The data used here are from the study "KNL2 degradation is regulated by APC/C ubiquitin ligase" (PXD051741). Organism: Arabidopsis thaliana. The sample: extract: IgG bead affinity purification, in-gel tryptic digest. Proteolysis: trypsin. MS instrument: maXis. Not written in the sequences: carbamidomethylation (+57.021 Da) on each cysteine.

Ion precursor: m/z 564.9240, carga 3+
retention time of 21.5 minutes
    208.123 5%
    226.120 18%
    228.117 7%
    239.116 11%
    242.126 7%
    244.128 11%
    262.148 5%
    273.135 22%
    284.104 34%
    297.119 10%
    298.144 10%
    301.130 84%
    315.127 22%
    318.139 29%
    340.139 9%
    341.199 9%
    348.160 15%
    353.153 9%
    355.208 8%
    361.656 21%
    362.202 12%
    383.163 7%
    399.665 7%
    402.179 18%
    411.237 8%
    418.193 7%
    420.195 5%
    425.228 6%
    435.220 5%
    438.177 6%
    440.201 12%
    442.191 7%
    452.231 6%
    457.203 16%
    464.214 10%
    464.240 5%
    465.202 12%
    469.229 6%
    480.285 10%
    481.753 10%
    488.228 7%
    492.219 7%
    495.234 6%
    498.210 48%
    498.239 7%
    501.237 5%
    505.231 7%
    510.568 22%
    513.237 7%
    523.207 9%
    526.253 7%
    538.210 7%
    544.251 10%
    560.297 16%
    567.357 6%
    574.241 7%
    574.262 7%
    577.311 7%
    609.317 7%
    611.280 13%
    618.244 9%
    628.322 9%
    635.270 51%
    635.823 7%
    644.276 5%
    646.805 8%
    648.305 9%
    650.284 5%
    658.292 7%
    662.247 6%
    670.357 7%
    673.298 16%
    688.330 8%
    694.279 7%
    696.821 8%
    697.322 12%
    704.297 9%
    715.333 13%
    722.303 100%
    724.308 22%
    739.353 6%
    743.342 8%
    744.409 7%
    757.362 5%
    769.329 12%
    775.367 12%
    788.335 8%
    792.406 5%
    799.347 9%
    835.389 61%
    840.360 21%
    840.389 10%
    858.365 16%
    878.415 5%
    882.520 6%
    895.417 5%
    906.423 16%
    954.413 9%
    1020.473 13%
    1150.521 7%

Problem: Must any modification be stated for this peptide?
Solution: None.

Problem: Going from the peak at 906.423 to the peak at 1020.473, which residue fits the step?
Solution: Subtraction gives 114.050, which matches the residue mass of asparagine (N) (114.043).

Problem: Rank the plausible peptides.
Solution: YHTAAENALSHCYR, 99%

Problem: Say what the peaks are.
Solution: 498.210 = y3 | 635.270 = y4 | 318.139 = y4++ | 722.303 = y5 | 361.656 = y5++ | 835.389 = y6 | 418.193 = y6++ | 906.423 = y7 | 1020.473 = y8 | 696.821 = y12++ | 510.568 = y13+++ | 301.130 = b2 | 402.179 = b3 | 544.251 = b5 | 673.298 = b6 | 858.365 = b8 | 618.244 = y4-NH3 | 704.297 = y5-H2O | 769.329 = b7-H2O | 840.360 = b8-H2O | 273.135 = a2 | 226.120 = internal-TAA-H2O | 244.128 = internal-TAA | 297.119 = internal-AEN-H2O | 315.127 = internal-AEN | 697.322 = y12++ 13C